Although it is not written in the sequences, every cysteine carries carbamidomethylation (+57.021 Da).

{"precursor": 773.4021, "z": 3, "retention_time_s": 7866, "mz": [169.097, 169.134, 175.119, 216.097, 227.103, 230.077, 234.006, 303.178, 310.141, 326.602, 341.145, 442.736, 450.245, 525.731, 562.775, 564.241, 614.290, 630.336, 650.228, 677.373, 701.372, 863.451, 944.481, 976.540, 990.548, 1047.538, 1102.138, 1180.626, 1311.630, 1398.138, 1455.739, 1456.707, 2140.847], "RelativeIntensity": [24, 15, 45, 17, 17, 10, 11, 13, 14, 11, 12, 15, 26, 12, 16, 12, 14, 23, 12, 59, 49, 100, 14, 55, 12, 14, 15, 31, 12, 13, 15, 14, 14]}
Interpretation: APPHINAPPDQGFLWNIFQR
Conf.: 99%
PTMs: none; Mass error: +3.8 ppm; Intensity explained: 63%; Backbone bonds with an ion: 10 of 19; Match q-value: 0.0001; Observed mass: 2317.184 Da
Peaks accounted for: 169.097: b2, 175.119: y1, 303.178: y2, 310.141: int(PPD), 341.145: int(PDQ), 450.245: y3, 630.336: b6, 677.373: y5, 701.372: b7, 863.451: y6, 976.540: y7, 1180.626: y9, 1455.739: b14

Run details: Organism(s): Dicentrarchus labrax. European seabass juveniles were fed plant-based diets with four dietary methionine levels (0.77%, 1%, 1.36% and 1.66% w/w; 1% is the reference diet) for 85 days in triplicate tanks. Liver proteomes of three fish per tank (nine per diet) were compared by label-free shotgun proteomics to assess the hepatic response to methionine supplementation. Conditions of this sample: material: liver; time: 85 days of feeding. Proteolytic enzyme: trypsin. The instrument in this experiment was Q Exactive.